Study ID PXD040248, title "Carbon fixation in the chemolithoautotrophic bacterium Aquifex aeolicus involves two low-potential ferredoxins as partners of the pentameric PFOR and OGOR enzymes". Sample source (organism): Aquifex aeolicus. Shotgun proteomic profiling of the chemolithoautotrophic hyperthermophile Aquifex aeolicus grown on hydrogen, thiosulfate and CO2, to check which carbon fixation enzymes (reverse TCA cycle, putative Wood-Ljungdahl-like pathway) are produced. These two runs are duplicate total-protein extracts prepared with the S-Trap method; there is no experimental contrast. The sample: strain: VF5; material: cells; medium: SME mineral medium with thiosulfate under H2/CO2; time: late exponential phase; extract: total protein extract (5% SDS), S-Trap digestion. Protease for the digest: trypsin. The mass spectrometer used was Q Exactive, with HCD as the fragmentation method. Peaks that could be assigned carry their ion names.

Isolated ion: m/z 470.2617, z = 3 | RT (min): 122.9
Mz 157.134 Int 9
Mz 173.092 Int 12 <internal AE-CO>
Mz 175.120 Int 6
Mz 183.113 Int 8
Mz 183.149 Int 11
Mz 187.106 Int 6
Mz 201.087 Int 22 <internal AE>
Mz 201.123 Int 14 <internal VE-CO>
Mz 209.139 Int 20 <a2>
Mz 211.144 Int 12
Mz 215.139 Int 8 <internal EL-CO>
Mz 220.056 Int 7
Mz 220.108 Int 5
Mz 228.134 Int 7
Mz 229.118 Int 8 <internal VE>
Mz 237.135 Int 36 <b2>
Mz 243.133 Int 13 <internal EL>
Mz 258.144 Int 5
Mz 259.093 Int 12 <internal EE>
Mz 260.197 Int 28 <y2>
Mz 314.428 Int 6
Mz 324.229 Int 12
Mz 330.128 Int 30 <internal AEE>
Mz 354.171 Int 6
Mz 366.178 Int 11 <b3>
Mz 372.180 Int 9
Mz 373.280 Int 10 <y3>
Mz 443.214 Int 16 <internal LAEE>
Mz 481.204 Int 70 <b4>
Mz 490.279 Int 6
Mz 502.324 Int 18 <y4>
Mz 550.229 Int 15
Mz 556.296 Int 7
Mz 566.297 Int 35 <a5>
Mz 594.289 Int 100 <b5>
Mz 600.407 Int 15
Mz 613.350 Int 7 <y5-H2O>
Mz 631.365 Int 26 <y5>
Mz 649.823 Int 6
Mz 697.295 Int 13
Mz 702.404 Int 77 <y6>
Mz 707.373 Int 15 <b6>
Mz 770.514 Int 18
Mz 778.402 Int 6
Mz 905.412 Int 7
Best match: HVEDLLAEELIK
Confidence: 99%
Calculated mass: 1407.7609 Da
Cleavages seen: 9 of 11
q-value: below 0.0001
Protein's organism: Aquifex aeolicus
Residues the ladder does not order: H1-V2, I11-K12